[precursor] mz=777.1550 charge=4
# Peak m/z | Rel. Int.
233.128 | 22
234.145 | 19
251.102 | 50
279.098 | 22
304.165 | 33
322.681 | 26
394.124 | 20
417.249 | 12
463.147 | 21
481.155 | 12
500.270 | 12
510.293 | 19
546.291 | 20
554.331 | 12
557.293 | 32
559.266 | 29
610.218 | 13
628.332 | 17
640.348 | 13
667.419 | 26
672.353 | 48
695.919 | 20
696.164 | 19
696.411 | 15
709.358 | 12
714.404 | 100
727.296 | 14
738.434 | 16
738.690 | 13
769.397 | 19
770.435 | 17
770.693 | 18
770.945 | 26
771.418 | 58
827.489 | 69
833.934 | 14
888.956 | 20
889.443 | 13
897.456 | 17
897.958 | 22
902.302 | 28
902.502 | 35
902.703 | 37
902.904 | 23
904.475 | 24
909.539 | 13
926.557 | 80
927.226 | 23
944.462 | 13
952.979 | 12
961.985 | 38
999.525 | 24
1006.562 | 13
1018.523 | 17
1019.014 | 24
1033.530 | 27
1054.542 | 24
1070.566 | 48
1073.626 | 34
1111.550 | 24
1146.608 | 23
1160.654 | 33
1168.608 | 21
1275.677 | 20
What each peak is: 234.145 y2 | 510.293 y4 | 640.348 y11 2+ | 769.397 y13 2+ | 897.456 y15 2+ | 961.985 y16 2+ | 1018.523 y17 2+ | 1111.550 y19 2+ | 559.266 b5 | 672.353 b6 | 771.418 b7 | 999.525 b9 | 500.270 b9 2+ | 1070.566 b10 | 546.291 y9-H2O 2+ | 952.979 y16-H2O 2+ | 1006.562 b10-CH4SO | 897.958 y15 2+ M+1
Sequence: RTPM[+15.9949]GIVLDALEQQEEGINRLTDYISK (high, 90%)
Modified residues: oxidation on M4 | Elemental formula: C133H221N37O46S | Monoisotopic mass: 3104.5812 Da | Error: +3.1 ppm | Share of listed intensity explained: 28% | Protein match: PRA1 family protein 3 (ARL6IP5, O75915) | Location: 159-185 | Species: Homo sapiens | Neutral mass: 3104.591 Da | Residues the ladder does not order: R1-G5, G17-D23, Y24-I25, S26-K27

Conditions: The sample was obtained from Homo sapiens. Peptides were generated by digestion with trypsin. Ions fragmented via HCD.